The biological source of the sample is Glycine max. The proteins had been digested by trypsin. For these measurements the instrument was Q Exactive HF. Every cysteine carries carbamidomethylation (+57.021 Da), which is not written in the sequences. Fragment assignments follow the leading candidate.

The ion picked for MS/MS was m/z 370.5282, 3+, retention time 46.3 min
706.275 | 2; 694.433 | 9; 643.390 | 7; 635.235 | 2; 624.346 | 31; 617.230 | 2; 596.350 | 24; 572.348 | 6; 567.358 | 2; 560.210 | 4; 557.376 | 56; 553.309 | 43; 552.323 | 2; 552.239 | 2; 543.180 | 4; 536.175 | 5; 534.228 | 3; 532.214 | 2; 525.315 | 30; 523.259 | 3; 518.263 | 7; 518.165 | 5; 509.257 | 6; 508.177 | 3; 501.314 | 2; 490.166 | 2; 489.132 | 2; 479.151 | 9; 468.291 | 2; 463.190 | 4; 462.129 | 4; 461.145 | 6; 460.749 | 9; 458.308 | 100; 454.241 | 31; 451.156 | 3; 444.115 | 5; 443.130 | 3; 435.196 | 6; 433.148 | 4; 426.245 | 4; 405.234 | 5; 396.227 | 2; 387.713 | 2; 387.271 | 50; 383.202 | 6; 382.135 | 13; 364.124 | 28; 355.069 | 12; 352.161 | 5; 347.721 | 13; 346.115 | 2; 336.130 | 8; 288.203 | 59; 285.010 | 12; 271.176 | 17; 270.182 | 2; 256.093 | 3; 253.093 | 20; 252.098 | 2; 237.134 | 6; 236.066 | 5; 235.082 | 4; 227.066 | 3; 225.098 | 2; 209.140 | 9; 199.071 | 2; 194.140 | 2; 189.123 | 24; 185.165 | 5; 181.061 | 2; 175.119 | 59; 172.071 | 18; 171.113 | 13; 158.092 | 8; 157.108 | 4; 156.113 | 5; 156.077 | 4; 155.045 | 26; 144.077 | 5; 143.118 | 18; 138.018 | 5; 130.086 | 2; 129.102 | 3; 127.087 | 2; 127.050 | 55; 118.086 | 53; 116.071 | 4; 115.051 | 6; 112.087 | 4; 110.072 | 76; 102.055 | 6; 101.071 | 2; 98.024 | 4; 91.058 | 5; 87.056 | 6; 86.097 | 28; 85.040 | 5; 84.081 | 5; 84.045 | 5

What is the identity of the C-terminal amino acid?
That is arginine (R).

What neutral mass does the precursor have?
The value is 1108.563 Da, the product of (m/z − 1.00728) and 3.

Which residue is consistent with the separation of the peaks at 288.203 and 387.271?
The gap amounts to 99.068; the matching residue is valine (V) at residue mass 99.068.

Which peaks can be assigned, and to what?
Imm-E-H2O at 84.045, Imm-L/I at 86.097, Imm-N at 87.056, Imm-E at 102.055, Imm-H at 110.072, Imm-R-NH3 at 112.087, internal VA-CO at 143.118, a2 at 144.077, b2-NH3 at 155.045, y1-H2O at 157.108, y1-NH3 at 158.092, internal VA at 171.113, b2 at 172.071, y1 at 175.119, y3 2+ at 194.140, internal HV-CO at 209.140, internal DH-CO at 225.098, internal HV at 237.134, internal DH at 253.093, internal VAV at 270.182, y2-NH3 at 271.176, y2 at 288.203, y6 2+ at 347.721, internal DHV at 352.161, internal EDH-H2O at 364.124, internal EDH at 382.135, y3 at 387.271, y7-H2O 2+ at 396.227, y7 2+ at 405.234, y4 at 458.308, y8-H2O 2+ at 460.749, y9-NH3 2+ at 518.263, b5-NH3 at 536.175, y5 at 557.376, b6-NH3 at 635.235, y6 at 694.433, b7-NH3 at 706.275

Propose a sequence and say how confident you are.
GNEDHVAVIR 99%